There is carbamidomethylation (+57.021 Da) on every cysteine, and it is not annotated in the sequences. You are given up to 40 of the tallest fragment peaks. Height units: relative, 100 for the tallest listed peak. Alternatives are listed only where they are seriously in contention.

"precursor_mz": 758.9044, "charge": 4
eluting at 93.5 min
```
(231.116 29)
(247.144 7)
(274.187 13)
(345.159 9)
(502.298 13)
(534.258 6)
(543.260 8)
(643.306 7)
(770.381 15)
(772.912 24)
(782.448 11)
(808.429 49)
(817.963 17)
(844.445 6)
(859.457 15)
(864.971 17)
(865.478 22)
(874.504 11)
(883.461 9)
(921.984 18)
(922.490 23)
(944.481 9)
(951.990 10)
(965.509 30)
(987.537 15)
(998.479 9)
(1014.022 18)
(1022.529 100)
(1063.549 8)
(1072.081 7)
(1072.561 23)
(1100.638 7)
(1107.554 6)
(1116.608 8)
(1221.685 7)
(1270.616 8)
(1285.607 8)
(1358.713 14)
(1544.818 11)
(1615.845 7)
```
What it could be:
* RLEAADGGLDSAELATQLGVEHQVVVGAVK (confidence 90%)
Mods: none; Elemental formula: C130H218N38O45; Calculated monoisotopic mass: 3031.5938 Da; Explained intensity: 19%; Bond coverage: 9 of 29; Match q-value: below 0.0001; Species: Cricetulus griseus; Measured neutral mass: 3031.588 Da; Stretches of unproven order: R1-G8, A12-E13, T16-L18, G19-G27, A28-K30
Assignments:
y16 2+: 817.963
b8: 770.381
b27 2+: 1358.713
y17 2+: 874.504
y15 2+: 782.448
b10: 998.479
b9: 883.461
b13: 1285.607
b11 2+: 543.260
b13 2+: 643.306
y12: 1221.685
b11-H2O 2+: 534.258
Another precursor seems to contribute: MVNSNLASVEELKEIDVEVR (3+, m/z 758.73): b2 231.116, y2 274.187, b3 345.159, y4 502.298, y13 1544.818, y14 1615.845

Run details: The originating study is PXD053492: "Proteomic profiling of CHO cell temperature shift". The analysed material came from Cricetulus griseus. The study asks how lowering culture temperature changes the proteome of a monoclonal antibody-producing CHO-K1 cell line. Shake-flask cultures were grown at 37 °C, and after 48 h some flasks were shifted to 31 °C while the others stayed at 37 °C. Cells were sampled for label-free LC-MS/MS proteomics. Conditions of this sample: strain: CHO-K1 (monoclonal antibody producing); material: cells; medium: SFM-II; treatment: 37 °C (no shift). Proteins were cut into peptides with trypsin. Mass spectrometer: Orbitrap Eclipse. Fragmentation method: HCD.